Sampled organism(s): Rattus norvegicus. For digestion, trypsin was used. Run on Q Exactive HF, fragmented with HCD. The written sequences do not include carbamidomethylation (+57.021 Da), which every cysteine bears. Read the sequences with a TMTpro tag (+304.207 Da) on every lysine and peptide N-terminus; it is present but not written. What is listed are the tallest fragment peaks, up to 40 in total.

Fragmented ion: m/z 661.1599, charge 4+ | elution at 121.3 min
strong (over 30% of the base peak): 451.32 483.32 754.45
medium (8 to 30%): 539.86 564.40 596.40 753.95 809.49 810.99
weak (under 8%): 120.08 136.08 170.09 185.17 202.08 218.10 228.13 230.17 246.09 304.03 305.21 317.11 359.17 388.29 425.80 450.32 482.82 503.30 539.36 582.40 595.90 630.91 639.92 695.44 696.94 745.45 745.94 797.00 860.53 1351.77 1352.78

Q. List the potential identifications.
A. KLDILSNDLVINMLK, 99%

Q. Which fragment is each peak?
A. [(202.08, "internal SN"), (218.10, "internal NM-CO"), (228.13, "internal IN"), (246.09, "internal NM"), (305.21, "intact tag"), (317.11, "internal SND"), (359.17, "internal INM"), (425.80, "b2(2+)"), (451.32, "y1"), (483.32, "b3(2+)"), (539.86, "b4(2+)"), (564.40, "y2"), (596.40, "b5(2+)"), (630.91, "b6-H2O(2+)"), (639.92, "b6(2+)"), (695.44, "y3"), (696.94, "b7(2+)"), (745.45, "b8-H2O(2+)"), (745.94, "b8-NH3(2+)"), (754.45, "b8(2+)"), (809.49, "y4"), (810.99, "b9(2+)"), (860.53, "b10(2+)")]